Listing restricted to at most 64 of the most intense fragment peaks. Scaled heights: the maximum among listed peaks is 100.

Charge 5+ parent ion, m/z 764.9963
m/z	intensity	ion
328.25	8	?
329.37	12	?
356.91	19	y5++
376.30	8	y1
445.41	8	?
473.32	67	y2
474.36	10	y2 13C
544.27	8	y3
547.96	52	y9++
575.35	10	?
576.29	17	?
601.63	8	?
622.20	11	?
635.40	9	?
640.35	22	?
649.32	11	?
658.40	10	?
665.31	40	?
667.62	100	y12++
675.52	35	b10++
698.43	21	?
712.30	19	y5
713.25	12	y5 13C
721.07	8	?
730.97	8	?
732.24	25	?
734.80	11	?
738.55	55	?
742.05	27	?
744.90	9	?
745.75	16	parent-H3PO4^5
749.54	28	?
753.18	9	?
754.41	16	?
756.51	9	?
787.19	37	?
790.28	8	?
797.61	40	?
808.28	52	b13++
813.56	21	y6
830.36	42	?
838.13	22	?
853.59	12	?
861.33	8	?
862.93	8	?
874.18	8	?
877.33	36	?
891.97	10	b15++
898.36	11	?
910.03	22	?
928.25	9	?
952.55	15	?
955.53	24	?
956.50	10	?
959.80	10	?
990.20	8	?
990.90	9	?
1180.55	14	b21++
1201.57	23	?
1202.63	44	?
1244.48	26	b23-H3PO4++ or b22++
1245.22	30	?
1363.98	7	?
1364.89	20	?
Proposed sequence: (tmt)-LPEDDEPPARPPAPAGAS(ph)PLAEPAAPPSTPAAPK(tmt)
ID confidence: 90%
Modified residues: a TMT 6/10/11-plex tag on the N-terminus, phosphorylation on S18 and a TMT 6/10/11-plex tag on K34; Calculated monoisotopic mass: 3819.9490 Da; Error: -1.0 ppm; Intensity explained: 35%; Protein: Reticulon-4 (Rtn4, Q99P72); Residues: 128-161; Precursor neutral mass: 3819.945 Da; Stretches of unproven order: L1-R10, P11-A13, P14-A15, G16-A21, P23-A25, P26-S28, P30-A31

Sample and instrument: The sample material stems from Mus musculus. The proteins had been digested by trypsin. MS2 fragmentation method: CID. Fragments were measured at unit resolution, so match them within 0.5 m/z.